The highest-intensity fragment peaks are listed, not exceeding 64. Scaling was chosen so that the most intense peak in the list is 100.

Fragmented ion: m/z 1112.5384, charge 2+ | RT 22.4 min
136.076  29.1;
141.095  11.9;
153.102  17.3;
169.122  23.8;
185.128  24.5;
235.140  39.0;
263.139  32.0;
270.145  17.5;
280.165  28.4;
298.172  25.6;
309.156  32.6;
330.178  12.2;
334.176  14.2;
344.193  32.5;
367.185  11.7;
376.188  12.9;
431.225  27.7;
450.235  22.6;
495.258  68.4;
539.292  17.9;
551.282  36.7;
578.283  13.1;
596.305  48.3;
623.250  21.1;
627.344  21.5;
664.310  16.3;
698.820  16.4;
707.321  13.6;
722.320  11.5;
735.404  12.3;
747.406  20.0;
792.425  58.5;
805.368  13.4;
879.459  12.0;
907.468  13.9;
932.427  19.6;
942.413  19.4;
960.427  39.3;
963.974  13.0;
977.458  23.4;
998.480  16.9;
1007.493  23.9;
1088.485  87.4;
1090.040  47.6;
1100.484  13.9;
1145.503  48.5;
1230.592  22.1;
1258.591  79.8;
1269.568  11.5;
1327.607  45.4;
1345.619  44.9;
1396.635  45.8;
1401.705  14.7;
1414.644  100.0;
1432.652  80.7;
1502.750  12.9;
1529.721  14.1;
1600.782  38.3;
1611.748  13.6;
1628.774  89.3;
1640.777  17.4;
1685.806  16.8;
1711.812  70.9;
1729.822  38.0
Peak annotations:
495.258	y4
596.305	y5
792.425	y7
879.459	y8
1401.705	y13
1502.750	y14
263.139	b2
334.176	b3
623.250	b5
722.320	b6
960.427	b8
1088.485	b9
1145.503	b10
1258.591	b11
1345.619	b12
1432.652	b13
1628.774	b15
1729.822	b16
942.413	b8-H2O
1327.607	b12-H2O
664.310	b12-H2O++
1414.644	b13-H2O
1611.748	b15-NH3
1711.812	b16-H2O
963.974	b18-H2O++
932.427	a8
1230.592	a11
1600.782	a15
136.076	immonium Y
Candidate: VYAC(cam)EVTHQGLSSPVTKSFN
How sure: 99%
Alternative assignments: none
Formula: C97H150N26O32S | Calculated monoisotopic mass: 2223.0630 Da | Measured neutral mass: 2223.062 Da | Cleavage: one end was not made by the enzyme | Order taken from the database: V1-Y2, C4-E5, P14-V15, K17-N20

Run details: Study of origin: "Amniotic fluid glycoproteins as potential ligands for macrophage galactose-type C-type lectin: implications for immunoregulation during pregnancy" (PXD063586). Species: Homo sapiens. Conditions of this sample: material: amniotic fluid. Cleavage enzyme: trypsin. Source instrument: Orbitrap Exploris 480.